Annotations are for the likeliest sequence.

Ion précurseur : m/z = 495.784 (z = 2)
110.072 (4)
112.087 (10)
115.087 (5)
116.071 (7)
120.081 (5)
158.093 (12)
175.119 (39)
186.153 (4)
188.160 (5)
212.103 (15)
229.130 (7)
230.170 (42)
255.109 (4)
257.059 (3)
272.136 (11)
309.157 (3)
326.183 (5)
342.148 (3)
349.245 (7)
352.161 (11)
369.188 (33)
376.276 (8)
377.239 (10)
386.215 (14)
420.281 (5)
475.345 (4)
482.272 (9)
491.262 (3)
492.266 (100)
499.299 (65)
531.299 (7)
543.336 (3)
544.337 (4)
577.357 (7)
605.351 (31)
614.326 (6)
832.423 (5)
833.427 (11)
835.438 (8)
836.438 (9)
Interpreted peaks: 175.119: y(1); 386.215: y(4); 499.299: y(5); 614.326: y(6); 377.239: b(1); 492.266: b(2); 605.351: b(3); 158.093: y(1)-NH3; 272.136: y(3)-NH3; 369.188: y(4)-NH3; 482.272: y(5)-NH3; 349.245: a(1); 577.357: a(3); 212.103: int. PGG; 112.087: imm. R-NH3; 120.081: imm. F; 230.170: whole tag
Top candidate: (tmt)-FDLPGGR, probability 60%; (tmt)-DFLPGGR, probability 15%; other, probability 25%
The peaks leave doubt about the order of one residue pair.

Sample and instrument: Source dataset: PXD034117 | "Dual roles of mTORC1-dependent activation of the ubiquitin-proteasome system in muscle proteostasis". The analysed material came from Mus musculus. The digest was prepared with trypsin. For these measurements the instrument was Q Exactive HF.